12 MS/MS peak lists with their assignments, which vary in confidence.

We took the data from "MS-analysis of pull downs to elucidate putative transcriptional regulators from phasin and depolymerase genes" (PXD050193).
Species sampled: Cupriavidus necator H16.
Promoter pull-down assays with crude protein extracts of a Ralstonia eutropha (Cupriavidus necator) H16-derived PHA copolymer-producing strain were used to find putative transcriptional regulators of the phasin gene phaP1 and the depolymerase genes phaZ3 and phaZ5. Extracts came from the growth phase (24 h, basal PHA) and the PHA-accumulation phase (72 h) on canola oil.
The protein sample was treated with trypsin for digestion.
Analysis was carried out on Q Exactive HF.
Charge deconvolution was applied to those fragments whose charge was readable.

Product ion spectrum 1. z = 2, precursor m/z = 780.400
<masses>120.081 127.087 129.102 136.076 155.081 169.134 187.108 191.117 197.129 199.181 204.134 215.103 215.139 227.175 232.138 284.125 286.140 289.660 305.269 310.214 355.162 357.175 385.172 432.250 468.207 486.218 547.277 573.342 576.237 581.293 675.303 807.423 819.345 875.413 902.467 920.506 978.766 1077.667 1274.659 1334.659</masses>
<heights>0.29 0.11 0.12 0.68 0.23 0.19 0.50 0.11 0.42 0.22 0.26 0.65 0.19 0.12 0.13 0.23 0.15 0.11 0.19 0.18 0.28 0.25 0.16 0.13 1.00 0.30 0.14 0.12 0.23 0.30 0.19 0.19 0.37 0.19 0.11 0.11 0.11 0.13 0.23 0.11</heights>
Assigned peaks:
m/z 120.081: Imm-F
m/z 129.102: y1-H2O
m/z 187.108: a2
m/z 204.134: y2
m/z 215.103: b2
m/z 284.125: int. PGE
m/z 286.140: b3
m/z 355.162: int. APGE
m/z 432.250: y4
m/z 547.277: y5
m/z 807.423: y7
m/z 920.506: y8
m/z 1274.659: y12
Suggested sequence: DVAPGEAIFIDLDGK
Chance of being right: 99%
Intensity explained: 34% | Order not fixed by the main ion series: D1-V2, P4-A7, F9-I10, L12-D13, G14-K15

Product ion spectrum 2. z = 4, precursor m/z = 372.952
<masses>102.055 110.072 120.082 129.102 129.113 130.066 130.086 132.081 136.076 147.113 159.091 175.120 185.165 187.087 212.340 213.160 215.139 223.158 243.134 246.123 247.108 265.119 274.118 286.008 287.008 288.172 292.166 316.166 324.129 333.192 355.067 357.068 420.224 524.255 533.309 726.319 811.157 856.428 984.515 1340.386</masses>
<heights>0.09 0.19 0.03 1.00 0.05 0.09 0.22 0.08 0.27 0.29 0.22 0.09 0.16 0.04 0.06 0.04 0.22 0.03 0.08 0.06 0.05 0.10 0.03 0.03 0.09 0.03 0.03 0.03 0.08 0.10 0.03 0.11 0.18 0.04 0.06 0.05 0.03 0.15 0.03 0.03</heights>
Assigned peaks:
m/z 102.055: Imm-E
m/z 110.072: Imm-H
m/z 129.102: y1-H2O
m/z 130.086: y1-NH3
m/z 136.076: Imm-Y
m/z 147.113: y1
m/z 159.091: Imm-W
m/z 185.165: a2
m/z 213.160: b2
m/z 215.139: int. IE-CO
m/z 243.134: int. IE
m/z 246.123: int. SW-CO
m/z 274.118: int. SW
m/z 292.166: int. YK
m/z 316.166: y2-NH3
m/z 324.129: int. GEH
m/z 333.192: y2
m/z 420.224: y3
m/z 533.309: y4
m/z 856.428: y7
Suggested sequence: VIEYKGEHISWK
Chance of being right: 99%
Intensity explained: 77% | Order not fixed by the main ion series: V1-I2, E3-K5, G6-H8

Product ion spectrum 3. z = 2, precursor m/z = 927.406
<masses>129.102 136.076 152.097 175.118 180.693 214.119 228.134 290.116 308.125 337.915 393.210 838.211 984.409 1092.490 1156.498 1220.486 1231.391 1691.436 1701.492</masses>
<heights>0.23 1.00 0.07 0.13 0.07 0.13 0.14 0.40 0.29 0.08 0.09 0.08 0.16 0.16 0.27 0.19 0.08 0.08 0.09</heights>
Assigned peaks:
m/z 136.076: Imm-Y
m/z 175.118: y1
m/z 214.119: int. NV
m/z 228.134: int. LN
m/z 290.116: b3-H2O
m/z 308.125: b3
m/z 984.409: y8-CH4SO
m/z 1156.498: y10-CH4SO
m/z 1220.486: y10
Suggested sequence: GSYLNVTAGTM(ox)EEM(ox)YR
Chance of being right: 60%

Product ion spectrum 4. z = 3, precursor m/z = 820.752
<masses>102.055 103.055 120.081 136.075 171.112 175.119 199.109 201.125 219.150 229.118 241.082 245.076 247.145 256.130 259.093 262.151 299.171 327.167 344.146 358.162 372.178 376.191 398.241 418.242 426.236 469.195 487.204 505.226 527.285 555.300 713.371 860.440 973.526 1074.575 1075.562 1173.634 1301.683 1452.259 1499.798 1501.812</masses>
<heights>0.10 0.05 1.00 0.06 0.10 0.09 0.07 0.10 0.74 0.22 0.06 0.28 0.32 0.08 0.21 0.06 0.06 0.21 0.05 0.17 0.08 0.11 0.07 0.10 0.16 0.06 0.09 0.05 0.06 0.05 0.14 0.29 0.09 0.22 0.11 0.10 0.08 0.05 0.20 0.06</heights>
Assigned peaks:
m/z 102.055: Imm-E
m/z 120.081: Imm-F
m/z 171.112: int. AV
m/z 175.119: y1
m/z 199.109: int. PT
m/z 201.125: int. VT
m/z 219.150: a2
m/z 229.118: int. VE
m/z 241.082: int. EE-H2O
m/z 245.076: int. DE
m/z 247.145: b2
m/z 256.130: int. PTG
m/z 259.093: int. EE
m/z 262.151: y2
m/z 327.167: int. PTGA
m/z 344.146: int. DEV
m/z 358.162: int. VEE
m/z 372.178: int. EEL
m/z 376.191: b3
m/z 418.242: y4
m/z 426.236: int. PTGAV
m/z 487.204: int. EELD
m/z 505.226: b4
m/z 527.285: int. PTGAVT
m/z 555.300: y5
m/z 713.371: y7
m/z 860.440: y8
m/z 973.526: y9
m/z 1074.575: y10
m/z 1173.634: y11
m/z 1301.683: y13
m/z 1499.798: y15
Suggested sequence: FVEELDEVPTGAVTIFSAHGVSR
Chance of being right: 99%
Intensity explained: 92% | Order not fixed by the main ion series: F1-V2, L5-V8, P9-T10, G11-A12, S17-A18, G20-V21

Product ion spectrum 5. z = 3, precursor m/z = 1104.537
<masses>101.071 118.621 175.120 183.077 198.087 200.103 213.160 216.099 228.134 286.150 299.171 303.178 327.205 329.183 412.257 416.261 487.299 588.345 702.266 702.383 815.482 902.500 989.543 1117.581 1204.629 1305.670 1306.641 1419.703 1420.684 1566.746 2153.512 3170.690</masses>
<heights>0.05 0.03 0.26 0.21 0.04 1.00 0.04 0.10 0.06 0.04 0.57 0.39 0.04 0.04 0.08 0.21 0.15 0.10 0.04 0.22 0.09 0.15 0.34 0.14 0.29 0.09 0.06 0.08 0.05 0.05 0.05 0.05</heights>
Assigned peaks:
m/z 101.071: Imm-Q
m/z 175.120: y1
m/z 183.077: b2-NH3
m/z 198.087: int. NT-H2O
m/z 200.103: b2
m/z 213.160: int. VI
m/z 216.099: int. NT
m/z 228.134: int. QV
m/z 286.150: y2-NH3
m/z 299.171: b3
m/z 303.178: y2
m/z 327.205: int. VIN
m/z 329.183: int. INT
m/z 412.257: b4
m/z 416.261: y3
m/z 487.299: y4
m/z 588.345: y5
m/z 702.383: y6
m/z 815.482: y7
m/z 902.500: y8
m/z 989.543: y9
m/z 1117.581: y10
m/z 1204.629: y11
m/z 1305.670: y12
m/z 1419.703: y13
m/z 1566.746: y14
Suggested sequence: AQVINTNSLSLM(ox)TQNNM(ox)NTSQSSLNTAIQR
Chance of being right: 99%
Intensity explained: 95% | Order not fixed by the main ion series: A1-Q2, N5-N16

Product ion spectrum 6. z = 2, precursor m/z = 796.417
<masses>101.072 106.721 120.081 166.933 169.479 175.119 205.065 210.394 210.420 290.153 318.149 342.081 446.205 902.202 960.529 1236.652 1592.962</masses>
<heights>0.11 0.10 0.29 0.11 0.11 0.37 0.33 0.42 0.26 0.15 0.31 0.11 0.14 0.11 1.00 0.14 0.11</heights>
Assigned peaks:
m/z 101.072: Imm-Q
m/z 120.081: Imm-F
m/z 175.119: y1
m/z 205.065: b2
m/z 290.153: a3
m/z 318.149: b3
m/z 446.205: b4
m/z 960.529: y8
Suggested sequence: M(ox)GIQSVPSIIFNNR
Chance of being right: 90%
Intensity explained: 65% | Order not fixed by the main ion series: M1-G2, S5-V6, P7-N13

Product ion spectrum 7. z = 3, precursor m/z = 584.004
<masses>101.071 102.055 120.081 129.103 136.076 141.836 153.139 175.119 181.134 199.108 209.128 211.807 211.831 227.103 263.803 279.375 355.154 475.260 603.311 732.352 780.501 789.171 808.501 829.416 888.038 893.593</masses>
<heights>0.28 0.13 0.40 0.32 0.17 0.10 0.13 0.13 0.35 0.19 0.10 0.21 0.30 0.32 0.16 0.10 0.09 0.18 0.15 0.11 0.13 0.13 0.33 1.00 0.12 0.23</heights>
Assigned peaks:
m/z 101.071: Imm-Q
m/z 102.055: Imm-E
m/z 175.119: y1
m/z 475.260: y5
m/z 603.311: y6
m/z 732.352: y7
m/z 780.501: a7
m/z 808.501: b7
m/z 829.416: y8
Suggested sequence: LRIPLSQIPEQAASAR
Chance of being right: 90%
Intensity explained: 42% | Order not fixed by the main ion series: L1-Q7, A12-A15

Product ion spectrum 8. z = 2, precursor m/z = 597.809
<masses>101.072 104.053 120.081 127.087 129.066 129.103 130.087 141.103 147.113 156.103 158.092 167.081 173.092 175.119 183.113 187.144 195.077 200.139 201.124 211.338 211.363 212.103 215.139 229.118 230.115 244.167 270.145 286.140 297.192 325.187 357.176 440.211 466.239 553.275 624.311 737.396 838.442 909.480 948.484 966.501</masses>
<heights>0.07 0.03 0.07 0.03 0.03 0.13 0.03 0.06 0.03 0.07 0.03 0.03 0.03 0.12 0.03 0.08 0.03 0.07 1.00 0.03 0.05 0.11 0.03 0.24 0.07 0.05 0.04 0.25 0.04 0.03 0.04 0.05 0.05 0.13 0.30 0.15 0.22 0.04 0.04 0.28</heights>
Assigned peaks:
m/z 101.072: int. GA-CO
m/z 120.081: Imm-F
m/z 129.066: int. GA
m/z 158.092: y1-NH3
m/z 173.092: int. AT
m/z 175.119: y1
m/z 187.144: int. TI-CO
m/z 201.124: a2
m/z 212.103: int. GAT-H2O
m/z 215.139: int. TI
m/z 229.118: b2
m/z 230.115: int. GAT
m/z 286.140: b3
m/z 357.176: b4
m/z 440.211: b5-H2O
m/z 466.239: y4
m/z 553.275: y5
m/z 624.311: y6
m/z 737.396: y7
m/z 838.442: y8
m/z 909.480: y9
m/z 948.484: y10-H2O
m/z 966.501: y10
Suggested sequence: DIGATIASGSFR
Chance of being right: 99%
Intensity explained: 81% | Order not fixed by the main ion series: D1-I2, G9-F11

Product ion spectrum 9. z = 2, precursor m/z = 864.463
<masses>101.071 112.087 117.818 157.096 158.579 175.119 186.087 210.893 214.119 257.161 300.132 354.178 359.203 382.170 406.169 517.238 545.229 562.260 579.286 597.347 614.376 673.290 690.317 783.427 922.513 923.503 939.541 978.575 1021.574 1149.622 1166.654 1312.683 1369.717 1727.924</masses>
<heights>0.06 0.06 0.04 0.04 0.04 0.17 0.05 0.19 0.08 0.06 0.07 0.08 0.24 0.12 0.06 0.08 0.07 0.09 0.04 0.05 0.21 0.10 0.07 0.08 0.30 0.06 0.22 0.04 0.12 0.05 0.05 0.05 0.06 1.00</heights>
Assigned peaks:
m/z 101.071: Imm-Q
m/z 112.087: Imm-R-NH3
m/z 157.096: b2
m/z 175.119: y1
m/z 186.087: int. AN
m/z 214.119: b3
m/z 300.132: int. GGAN
m/z 359.203: y3
m/z 382.170: b5-NH3
m/z 406.169: int. NYQ
m/z 545.229: b6-NH3
m/z 562.260: b6
m/z 597.347: y5-NH3
m/z 614.376: y5
m/z 673.290: b7-NH3
m/z 690.317: b7
m/z 922.513: y8-NH3
m/z 939.541: y8
m/z 1021.574: y9-NH3
m/z 1149.622: y10-NH3
m/z 1166.654: y10
m/z 1312.683: y11-NH3
m/z 1369.717: b13
m/z 1727.924: prec
Suggested sequence: VGGANYQVPVEVRPSR
Chance of being right: 99%
Intensity explained: 83% | Order not fixed by the main ion series: V1-G2, A4-Y6, P9-E11, V12-R13, P14-S15

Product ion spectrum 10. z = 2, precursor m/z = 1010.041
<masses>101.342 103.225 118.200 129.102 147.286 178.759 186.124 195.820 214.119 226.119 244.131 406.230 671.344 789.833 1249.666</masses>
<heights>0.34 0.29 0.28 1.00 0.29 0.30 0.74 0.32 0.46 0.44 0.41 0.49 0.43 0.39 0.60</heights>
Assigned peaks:
m/z 129.102: y1-H2O
m/z 186.124: a2
m/z 214.119: b2
m/z 244.131: int. DK
m/z 406.230: y4
m/z 671.344: b6
m/z 1249.666: y13
Suggested sequence: NVDKDVVFGALEAALASATK
Chance of being right: 60%

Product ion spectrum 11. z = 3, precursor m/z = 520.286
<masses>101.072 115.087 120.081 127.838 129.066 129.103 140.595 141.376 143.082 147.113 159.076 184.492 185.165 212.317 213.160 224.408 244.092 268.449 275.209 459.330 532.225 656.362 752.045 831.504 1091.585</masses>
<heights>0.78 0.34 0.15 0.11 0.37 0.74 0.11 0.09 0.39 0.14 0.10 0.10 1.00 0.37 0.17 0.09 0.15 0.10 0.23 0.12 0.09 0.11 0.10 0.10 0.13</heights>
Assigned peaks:
m/z 101.072: Imm-Q
m/z 129.103: y1-H2O
m/z 147.113: y1
m/z 185.165: a2
m/z 213.160: b2
m/z 275.209: y2
m/z 459.330: y4
Suggested sequence: IVGAQDGSSAVDAIKK
Chance of being right: 90%
Intensity explained: 51% | Order not fixed by the main ion series: I1-V2, G3-D12, A13-I14

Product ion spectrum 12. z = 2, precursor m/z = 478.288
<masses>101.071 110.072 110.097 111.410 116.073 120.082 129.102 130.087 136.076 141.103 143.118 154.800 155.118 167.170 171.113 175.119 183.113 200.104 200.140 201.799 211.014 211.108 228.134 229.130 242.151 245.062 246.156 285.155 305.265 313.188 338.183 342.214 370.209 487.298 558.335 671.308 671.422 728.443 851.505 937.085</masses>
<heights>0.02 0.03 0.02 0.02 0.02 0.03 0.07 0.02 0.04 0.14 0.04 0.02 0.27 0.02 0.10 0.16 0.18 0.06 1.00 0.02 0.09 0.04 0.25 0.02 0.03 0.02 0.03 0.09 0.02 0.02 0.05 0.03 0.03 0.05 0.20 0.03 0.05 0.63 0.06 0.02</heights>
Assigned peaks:
m/z 101.071: Imm-Q
m/z 143.118: int. IG-CO
m/z 171.113: int. IG
m/z 175.119: y1
m/z 200.104: int. AQ
m/z 200.140: a2
m/z 211.108: b2-NH3
m/z 228.134: b2
m/z 229.130: y2-NH3
m/z 242.151: int. QI
m/z 246.156: y2
m/z 285.155: b3
m/z 313.188: int. IAQ
m/z 342.214: y3-NH3
m/z 370.209: int. GIAQ
m/z 487.298: y4
m/z 558.335: y5
m/z 671.422: y6
m/z 728.443: y7
Suggested sequence: NIGIAQIAR
Chance of being right: 99%
Intensity explained: 70% | Order not fixed by the main ion series: N1-I2, Q6-I7